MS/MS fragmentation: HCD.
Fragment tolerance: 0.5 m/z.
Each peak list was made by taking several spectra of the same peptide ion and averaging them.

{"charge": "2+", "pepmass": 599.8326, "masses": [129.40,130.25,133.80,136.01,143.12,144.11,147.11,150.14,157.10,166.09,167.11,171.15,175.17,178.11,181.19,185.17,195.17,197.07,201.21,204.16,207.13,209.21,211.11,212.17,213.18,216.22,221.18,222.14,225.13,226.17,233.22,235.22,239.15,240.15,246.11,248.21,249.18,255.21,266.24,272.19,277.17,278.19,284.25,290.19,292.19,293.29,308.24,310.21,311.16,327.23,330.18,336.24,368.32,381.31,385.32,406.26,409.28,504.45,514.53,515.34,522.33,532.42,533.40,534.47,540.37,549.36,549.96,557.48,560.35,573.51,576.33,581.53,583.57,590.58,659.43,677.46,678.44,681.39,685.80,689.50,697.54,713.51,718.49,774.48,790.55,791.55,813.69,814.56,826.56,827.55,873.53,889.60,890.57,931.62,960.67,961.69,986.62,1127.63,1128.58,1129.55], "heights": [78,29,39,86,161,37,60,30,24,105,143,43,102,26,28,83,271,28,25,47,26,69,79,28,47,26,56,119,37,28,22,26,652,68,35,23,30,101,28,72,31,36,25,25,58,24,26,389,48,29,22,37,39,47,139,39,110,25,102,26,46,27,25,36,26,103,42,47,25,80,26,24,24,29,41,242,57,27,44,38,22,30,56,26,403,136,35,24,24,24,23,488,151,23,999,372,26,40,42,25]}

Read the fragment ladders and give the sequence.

In neutral form, the 2+ precursor at m/z 599.8326 has a mass of 1197.651 Da.

y series from the C-terminal end, starting value H2O + H+ (19.018):
y1 175.17: +156.15 = R
y2 272.19: +97.02 = P
y3 385.32: +113.13 = L/I
y4 514.53: +129.21 = E
y5 677.46: +162.93 = Y
y6 790.55: +113.09 = L/I
y7 889.60: +99.05 = V
y8 960.67: +71.07 = A
Mass difference, last y ion to MH+: 237.99 = perhaps H + T (order unknown)

b ladder from the N-terminus, baseline proton = 1.007:
b2 239.15: +238.14 = perhaps H + T (order unknown)
b3 310.21: +71.06 = A
b4 409.28: +99.07 = V
b5 522.33: +113.05 = L/I

What the steps support is [gap 238.14]AVLYELPR; they leave the rest open. Leu and Ile weigh the same, so both are written L.

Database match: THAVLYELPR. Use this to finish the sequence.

- TH: calculated 238.107, observed 238.14
The peptide's calculated mass is 1197.651 Da.

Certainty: 99%
Explained peaks:
136.01 → Imm-Y
175.17 → y1
211.11 → a2
221.18 → b2-H2O
222.14 → b2-NH3
239.15 → b2
255.21 → y2-NH3
272.19 → y2
292.19 → b3-H2O
310.21 → b3
368.32 → y3-NH3
381.31 → a4
385.32 → y3
409.28 → b4
504.45 → b5-H2O
514.53 → y4
515.34 → y4 isotope
522.33 → b5
549.36 → y9++
659.43 → y5-H2O
677.46 → y5
678.44 → y5 isotope
790.55 → y6
791.55 → y6 isotope
889.60 → y7
890.57 → y7 isotope
960.67 → y8
961.69 → y8 isotope